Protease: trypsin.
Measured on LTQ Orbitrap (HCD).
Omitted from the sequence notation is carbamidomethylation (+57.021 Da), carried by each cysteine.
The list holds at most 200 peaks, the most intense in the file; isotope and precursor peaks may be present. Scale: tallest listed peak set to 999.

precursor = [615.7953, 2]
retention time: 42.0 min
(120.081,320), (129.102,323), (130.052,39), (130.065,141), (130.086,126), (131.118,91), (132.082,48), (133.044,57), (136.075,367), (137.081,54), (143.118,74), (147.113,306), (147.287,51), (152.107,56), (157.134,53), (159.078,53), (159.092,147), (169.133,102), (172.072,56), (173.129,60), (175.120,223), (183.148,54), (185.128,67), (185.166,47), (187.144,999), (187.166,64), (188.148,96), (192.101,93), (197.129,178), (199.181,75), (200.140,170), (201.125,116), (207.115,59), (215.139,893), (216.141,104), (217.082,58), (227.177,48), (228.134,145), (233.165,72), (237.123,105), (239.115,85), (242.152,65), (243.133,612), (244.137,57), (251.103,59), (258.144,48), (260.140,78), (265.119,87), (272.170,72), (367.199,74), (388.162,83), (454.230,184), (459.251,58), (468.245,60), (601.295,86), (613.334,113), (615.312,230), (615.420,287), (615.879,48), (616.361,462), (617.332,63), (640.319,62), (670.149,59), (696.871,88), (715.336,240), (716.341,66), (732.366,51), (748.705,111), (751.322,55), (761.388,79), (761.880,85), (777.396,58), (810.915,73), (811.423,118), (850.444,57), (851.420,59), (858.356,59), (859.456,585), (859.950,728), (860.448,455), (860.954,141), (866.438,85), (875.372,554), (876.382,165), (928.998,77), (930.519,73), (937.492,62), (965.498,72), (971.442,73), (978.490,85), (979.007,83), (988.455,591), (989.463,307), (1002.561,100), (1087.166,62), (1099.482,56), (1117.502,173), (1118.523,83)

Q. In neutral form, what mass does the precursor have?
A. Computed: 1229.576 Da. Method: (m/z − 1.00728) × 2.

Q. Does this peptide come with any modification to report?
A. No, nothing to report.

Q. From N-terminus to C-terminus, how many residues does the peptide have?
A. A total of 10 residues.

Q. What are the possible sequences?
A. LELCNFSGYK (firm)

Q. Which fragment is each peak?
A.
  215.139 a2
  243.133 b2
  988.455 y8
  875.372 y7
  136.075 imm Y
  129.102 y1-H2O
  120.081 imm F
  989.463 y8 M+1
  147.113 y1
  715.336 y6
  454.230 y4
  1117.502 y9
  876.382 y7 M+1
  130.086 y1-NH3
  216.141 a2 M+1
  601.295 y5
  367.199 y3
  971.442 y8-NH3
  716.341 y6 M+1
  858.356 y7-NH3
  244.137 b2 M+1
  133.044 imm C(cam)
  1099.482 y9-H2O

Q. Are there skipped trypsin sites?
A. No.

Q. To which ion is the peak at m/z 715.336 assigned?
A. m/z 715.336 = y6; the last 6 residues (NFSGYK), charge 1+.

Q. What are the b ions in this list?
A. b2.